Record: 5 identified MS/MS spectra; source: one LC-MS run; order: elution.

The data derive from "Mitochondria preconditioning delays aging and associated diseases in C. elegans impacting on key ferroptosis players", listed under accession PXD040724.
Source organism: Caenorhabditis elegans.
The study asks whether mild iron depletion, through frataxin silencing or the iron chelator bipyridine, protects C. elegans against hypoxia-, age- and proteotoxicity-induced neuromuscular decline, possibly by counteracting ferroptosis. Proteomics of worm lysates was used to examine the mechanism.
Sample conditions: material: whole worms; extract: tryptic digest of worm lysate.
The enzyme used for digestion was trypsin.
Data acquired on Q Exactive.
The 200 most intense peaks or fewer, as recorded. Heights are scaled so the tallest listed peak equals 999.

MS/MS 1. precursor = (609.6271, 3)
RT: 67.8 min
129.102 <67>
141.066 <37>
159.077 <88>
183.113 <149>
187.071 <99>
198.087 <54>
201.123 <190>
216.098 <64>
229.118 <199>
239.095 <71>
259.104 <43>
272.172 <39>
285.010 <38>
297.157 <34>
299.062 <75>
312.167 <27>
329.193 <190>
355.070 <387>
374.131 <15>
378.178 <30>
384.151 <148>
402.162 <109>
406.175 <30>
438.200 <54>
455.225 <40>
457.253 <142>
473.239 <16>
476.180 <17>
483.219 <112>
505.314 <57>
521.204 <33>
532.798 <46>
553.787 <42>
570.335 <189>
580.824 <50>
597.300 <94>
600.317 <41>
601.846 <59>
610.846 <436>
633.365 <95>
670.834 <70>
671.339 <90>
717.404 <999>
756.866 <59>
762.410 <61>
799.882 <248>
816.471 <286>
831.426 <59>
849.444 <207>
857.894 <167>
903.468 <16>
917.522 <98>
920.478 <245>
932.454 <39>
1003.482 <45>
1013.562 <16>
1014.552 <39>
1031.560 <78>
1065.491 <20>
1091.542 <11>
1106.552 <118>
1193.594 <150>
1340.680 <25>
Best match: LDSGNFSWASEQTTRK
Estimated probability: 99%
Protein's organism: Caenorhabditis elegans
Measured neutral mass: 1825.859 Da
Stretches of unproven order: L1-D2, S3-N5, T13-K16
Fragment assignments: 129.102 = y1-H2O | 201.123 = a2 | 229.118 = b2 | 259.104 = int. SGN | 374.131 = int. DSGN | 406.175 = int. SGNF | 505.314 = y4 | 553.787 = y9^2 | 597.300 = y10^2 | 633.365 = y5 | 670.834 = y11^2 | 671.339 = y11^2 M+1 | 762.410 = y6 | 799.882 = y14^2 | 831.426 = y7-H2O | 849.444 = y7 | 920.478 = y8 | 1106.552 = y9 | 1193.594 = y10
Probably mixed in: GENTVFLQGPR (2+, m/z 609.32): 187.071 = b2 | 272.172 = y2 | 329.193 = y3 | 402.162 = b4 | 457.253 = y4 | 570.335 = y5 | 717.404 = y6 | 816.471 = y7 | 917.522 = y8 | 1031.560 = y9

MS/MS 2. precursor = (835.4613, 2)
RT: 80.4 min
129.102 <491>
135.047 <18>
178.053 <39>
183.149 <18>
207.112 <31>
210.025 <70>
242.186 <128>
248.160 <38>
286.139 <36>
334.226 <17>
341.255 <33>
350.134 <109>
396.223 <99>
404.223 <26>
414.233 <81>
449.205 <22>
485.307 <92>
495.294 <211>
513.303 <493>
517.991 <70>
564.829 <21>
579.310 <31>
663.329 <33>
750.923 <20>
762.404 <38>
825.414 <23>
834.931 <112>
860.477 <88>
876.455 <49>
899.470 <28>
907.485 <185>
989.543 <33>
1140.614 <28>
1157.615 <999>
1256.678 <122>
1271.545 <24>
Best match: GDLKVPAINVNDSVTK
Estimated probability: 99%
Protein's organism: Caenorhabditis elegans
Measured neutral mass: 1668.908 Da
Stretches of unproven order: G1-L3, P6-N9, N11-V14, T15-K16
Fragment assignments: 129.102 = y1-H2O | 242.186 = int. LK | 248.160 = y2 | 286.139 = b3 | 341.255 = int. LKV | 396.223 = b4-H2O | 414.233 = b4 | 485.307 = a5 | 495.294 = b5-H2O | 513.303 = b5 | 579.310 = y11^2 | 663.329 = y6 | 762.404 = y7 | 1157.615 = y11 | 1256.678 = y12

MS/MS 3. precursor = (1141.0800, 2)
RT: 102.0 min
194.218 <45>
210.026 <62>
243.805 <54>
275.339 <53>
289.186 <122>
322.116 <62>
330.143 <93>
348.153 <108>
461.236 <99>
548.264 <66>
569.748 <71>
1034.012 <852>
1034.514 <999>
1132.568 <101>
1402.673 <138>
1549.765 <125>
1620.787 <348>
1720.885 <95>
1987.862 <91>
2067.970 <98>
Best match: ITPSYVAFSGDQGDRLIGDAAK
Estimated probability: 90%
Protein's organism: Caenorhabditis elegans
Measured neutral mass: 2280.145 Da
Stretches of unproven order: I1-T2, P3-V6, S9-I17, G18-D19, A20-K22
Fragment assignments: 289.186 = y3 | 330.143 = int. PSY-H2O | 348.153 = int. PSY | 461.236 = y5 | 1034.012 = y20^2 | 1034.514 = y20^2 M+1 | 1132.568 = precursor-NH3^2 | 1402.673 = y14 | 1549.765 = y15 | 1620.787 = y16

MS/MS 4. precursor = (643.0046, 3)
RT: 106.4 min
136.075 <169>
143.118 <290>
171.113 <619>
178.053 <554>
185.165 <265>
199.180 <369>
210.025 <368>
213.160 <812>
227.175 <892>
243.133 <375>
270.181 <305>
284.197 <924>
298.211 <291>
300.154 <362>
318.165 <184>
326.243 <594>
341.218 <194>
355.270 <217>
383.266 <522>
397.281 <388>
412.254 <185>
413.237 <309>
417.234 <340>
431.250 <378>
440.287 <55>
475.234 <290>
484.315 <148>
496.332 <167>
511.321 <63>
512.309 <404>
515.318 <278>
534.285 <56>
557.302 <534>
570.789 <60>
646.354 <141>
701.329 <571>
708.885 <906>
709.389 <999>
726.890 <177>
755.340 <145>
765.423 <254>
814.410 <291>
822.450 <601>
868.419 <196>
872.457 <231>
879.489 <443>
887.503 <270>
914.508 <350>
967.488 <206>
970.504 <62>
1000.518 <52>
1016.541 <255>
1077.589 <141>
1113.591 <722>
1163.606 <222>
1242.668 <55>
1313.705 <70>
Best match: SKGMAPELPEDLYHLVK
Estimated probability: 90%
Protein's organism: Caenorhabditis elegans
Measured neutral mass: 1925.992 Da
Stretches of unproven order: S1-A5, P6-E7, D11-Y13, H14-K17
Fragment assignments: 136.075 = imm Y | 475.234 = b5 | 496.332 = y4 | 557.302 = y9^2 | 701.329 = b7 | 726.890 = y12^2 | 814.410 = b8 | 887.503 = y7 | 1016.541 = y8 | 1113.591 = y9

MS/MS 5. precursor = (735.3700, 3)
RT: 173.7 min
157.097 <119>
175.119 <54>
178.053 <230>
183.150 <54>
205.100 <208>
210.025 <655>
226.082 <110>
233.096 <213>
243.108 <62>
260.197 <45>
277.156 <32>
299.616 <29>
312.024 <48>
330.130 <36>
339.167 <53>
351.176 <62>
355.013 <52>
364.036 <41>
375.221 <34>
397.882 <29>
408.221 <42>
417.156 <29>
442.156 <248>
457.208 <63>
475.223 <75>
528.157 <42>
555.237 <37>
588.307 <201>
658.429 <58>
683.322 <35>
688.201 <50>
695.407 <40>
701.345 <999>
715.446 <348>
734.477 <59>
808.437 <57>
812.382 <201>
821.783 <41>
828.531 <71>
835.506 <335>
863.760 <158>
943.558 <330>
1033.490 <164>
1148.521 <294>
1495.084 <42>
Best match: TMLELLNQLDGFQPNDDIK
Estimated probability: 90%
Protein's organism: Caenorhabditis elegans
Measured neutral mass: 2203.088 Da
Stretches of unproven order: T1-M2, L3-E4, L6-L9, G11-Q13, P14-D16, I18-K19
Fragment assignments: 205.100 = a2 | 233.096 = b2 | 243.108 = int. NQ | 260.197 = y2 | 351.176 = y6^2 | 375.221 = y3 | 442.156 = int. PNDD | 457.208 = b4-H2O | 475.223 = b4 | 555.237 = int. PNDDI | 588.307 = b5 | 701.345 = y6 | 812.382 = y7-NH3 | 1033.490 = y9 | 1148.521 = y10